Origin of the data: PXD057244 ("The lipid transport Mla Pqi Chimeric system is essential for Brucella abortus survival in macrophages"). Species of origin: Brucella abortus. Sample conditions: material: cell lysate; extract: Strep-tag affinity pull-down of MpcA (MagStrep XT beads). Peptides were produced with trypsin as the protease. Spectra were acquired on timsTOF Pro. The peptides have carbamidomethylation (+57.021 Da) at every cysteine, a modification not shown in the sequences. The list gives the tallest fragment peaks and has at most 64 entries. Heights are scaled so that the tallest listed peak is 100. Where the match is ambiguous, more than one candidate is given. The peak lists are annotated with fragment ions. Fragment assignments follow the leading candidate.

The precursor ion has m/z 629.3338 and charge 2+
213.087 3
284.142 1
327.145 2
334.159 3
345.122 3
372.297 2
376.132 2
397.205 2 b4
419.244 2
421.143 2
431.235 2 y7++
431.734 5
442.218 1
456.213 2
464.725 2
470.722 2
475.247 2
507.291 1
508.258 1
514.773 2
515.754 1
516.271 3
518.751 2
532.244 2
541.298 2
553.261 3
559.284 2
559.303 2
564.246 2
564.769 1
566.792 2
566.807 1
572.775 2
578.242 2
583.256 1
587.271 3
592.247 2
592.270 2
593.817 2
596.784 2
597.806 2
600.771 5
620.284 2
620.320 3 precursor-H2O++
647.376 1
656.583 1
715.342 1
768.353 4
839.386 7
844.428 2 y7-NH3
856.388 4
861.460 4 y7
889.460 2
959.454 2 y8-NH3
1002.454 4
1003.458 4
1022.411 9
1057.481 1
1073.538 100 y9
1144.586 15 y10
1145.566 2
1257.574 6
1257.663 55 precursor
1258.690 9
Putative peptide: LAPDFRPENAK (fair, 80%)
Neutral mass: 1256.653 Da